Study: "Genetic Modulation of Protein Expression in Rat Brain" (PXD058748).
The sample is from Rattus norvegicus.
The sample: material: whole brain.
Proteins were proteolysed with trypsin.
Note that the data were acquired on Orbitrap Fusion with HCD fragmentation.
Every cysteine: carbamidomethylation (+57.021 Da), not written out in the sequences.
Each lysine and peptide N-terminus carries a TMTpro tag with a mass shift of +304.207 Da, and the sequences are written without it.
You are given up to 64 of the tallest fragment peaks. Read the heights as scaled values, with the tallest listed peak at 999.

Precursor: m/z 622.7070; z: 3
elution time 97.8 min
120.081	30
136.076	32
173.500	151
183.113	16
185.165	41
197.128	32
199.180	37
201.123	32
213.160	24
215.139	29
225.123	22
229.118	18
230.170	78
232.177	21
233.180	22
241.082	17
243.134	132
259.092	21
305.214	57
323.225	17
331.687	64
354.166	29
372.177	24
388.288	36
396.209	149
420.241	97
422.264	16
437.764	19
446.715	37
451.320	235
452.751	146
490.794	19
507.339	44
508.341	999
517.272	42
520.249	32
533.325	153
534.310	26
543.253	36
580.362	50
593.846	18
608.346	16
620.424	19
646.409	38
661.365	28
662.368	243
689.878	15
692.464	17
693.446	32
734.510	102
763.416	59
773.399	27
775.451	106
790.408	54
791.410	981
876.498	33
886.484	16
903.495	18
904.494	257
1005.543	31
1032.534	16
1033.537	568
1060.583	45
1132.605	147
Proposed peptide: DLEELEVILGK
Confidence: near certain, 99%
PTMs: only the fixed ones
Error: -0.8 ppm
Explained intensity: 74%
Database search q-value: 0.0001
Protein match: Regulator of microtubule dynamics protein 3 (Rmdn3, Q66H15)
Protein positions: 461-471
Species: Rattus norvegicus
Stretches of unproven order: none
Fragment ions: 185.17 [internal VI-CO], 201.12 [internal EV-CO], 213.16 [internal VI], 215.14 [internal LE-CO], 225.12 [internal LE-H2O], 229.12 [internal EV], 241.08 [internal EE-H2O], 243.13 [internal LE], 259.09 [internal EE], 305.21 [cleaved tag], 354.17 [internal LEE-H2O], 372.18 [internal LEE], 420.24 [b1], 451.32 [y1], 508.34 [y2], 533.33 [b2], 662.37 [b3], 734.51 [y4], 763.42 [a4], 773.40 [b4-H2O], 791.41 [b4], 876.50 [a5], 886.48 [b5-H2O], 904.49 [b5], 1005.54 [a6], 1033.54 [b6], 1132.61 [b7]
Probable second peptide in the scan: DLLEVADILEK [z=3] - 580.36 [y2], 646.41 [b3], 693.45 [y3], 775.45 [b4], 1060.58 [b7]